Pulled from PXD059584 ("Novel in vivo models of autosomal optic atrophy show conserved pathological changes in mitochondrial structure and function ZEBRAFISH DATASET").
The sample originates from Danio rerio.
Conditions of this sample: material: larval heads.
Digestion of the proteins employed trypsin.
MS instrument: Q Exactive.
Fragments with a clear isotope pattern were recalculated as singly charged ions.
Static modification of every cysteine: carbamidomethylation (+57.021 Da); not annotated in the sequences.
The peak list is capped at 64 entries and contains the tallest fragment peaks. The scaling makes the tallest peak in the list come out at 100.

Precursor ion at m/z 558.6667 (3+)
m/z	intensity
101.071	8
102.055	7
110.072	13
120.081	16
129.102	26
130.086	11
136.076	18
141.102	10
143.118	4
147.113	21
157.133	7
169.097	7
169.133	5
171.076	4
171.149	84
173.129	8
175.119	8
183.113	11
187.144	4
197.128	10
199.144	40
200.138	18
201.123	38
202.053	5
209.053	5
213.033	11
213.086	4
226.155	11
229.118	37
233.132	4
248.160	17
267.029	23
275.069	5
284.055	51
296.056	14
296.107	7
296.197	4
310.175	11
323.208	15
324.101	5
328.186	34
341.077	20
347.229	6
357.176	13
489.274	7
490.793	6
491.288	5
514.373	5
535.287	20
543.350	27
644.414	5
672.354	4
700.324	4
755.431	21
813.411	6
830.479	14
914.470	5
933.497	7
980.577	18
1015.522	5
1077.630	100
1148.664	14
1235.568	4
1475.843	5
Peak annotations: 147.113 is y1 +K, 248.160 is y2 +T, 347.229 is y3 +V, 543.350 is y5 +PV, 755.431 is y7 +PD, 980.577 is y9 +PK, 490.793 is y9++, 1077.630 is y10 +P, 1148.664 is y11 +A, 1475.843 is y14 +EVV, 199.144 is b2 +VV, 328.186 is b3 +E, 129.102 is y1-H2O, 130.086 is y1-NH3, 310.175 is b3-H2O, 171.149 is a2, 141.102 is internal-AP-CO, 169.097 is internal-AP, 169.133 is internal-PV-CO, 173.129 is internal-VT-CO, 183.113 is internal-VT-H2O, 197.128 is internal-PV, 201.123 is internal-VT, 213.086 is internal-PD, 226.155 is internal-PK, 229.118 is internal-VE, 296.197 is internal-PVV, 323.208 is internal-PPK, 535.287 is internal-PPKPD, 102.055 is imm(E)
Proposed sequence: VVEVVAPPKPDPVVTK (confidence 0.99)
Formula: C78H132N18O22 | Protein: Keratin 97 (krt97, Q6DHU3) | Protein positions: 395-410 | Observed mass: 1672.978 Da | Order not shown by the fragments: P8-K9, P10-D11, P12-V13